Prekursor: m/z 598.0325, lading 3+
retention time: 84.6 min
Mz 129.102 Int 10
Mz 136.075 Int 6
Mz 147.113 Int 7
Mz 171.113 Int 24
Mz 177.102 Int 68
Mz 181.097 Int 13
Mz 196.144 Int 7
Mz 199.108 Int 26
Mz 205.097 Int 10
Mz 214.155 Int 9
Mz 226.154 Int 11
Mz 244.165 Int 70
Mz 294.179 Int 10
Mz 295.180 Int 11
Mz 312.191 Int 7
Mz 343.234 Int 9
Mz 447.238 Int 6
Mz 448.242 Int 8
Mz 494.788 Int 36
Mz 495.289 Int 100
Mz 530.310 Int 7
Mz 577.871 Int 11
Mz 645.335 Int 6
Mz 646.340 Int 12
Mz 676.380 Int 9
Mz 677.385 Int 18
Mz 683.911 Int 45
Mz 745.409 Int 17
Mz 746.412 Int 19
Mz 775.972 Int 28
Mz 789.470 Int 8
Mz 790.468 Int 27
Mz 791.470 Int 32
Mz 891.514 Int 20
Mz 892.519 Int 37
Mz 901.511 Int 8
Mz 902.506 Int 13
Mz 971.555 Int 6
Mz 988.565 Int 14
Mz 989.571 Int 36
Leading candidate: QIAIPDLSLVLQLGRR
Match confidence: tentative, 60%
Alternatives: none
Neutral mass: 1791.076 Da
Peaks accounted for: 577.871 [y10^2], 683.911 [y12^2 +PD], 775.972 [y14^2 +AI], 295.180 [b3-H2O], 214.155 [a2]

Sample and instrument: The specimen is from Nasonia vitripennis. Protease for the digest: trypsin. The instrument in this experiment was Q Exactive HF.